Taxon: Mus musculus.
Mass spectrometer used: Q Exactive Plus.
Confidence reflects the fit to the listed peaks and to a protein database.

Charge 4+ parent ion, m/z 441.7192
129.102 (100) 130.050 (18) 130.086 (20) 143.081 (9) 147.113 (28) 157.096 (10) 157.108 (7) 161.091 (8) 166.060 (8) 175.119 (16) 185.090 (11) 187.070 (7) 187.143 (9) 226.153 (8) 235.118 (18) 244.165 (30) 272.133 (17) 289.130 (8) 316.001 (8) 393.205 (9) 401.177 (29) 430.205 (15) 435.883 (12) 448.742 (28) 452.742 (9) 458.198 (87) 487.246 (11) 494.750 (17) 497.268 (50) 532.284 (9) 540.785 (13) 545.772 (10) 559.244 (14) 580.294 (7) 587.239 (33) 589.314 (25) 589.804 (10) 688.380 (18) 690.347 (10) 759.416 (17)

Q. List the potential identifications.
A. RDEGEPSPHAGVC[Carbamidomethyl]KPK (confidence 0.99)

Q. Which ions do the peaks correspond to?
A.
147.113 y1 +K
244.165 y2 +P
532.284 y4 +C[Carbamidomethyl]K
688.380 y6 +GV
759.416 y7 +A
448.742 y8++ +H
497.268 y9++ +P
540.785 y10++ +S
589.314 y11++ +P
393.205 y11+++
272.133 b2 +RD
401.177 b3 +E
458.198 b4 +G
587.239 b5 +E
129.102 y1-H2O
130.086 y1-NH3
226.153 y2-H2O
430.205 a4
559.244 a5
157.096 internal-GV
185.090 internal-PS
187.070 internal-EG
235.118 internal-PH
289.130 internal-C[Carbamidomethyl]K

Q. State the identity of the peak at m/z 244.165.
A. The ion observed at m/z 244.165 is y2. It represents the last 2 residues (PK), charge 1+.

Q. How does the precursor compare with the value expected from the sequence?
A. The deviation from the calculated m/z of 441.7178 is +3.2 ppm.

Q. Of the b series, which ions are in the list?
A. b2, b3, b4 and b5.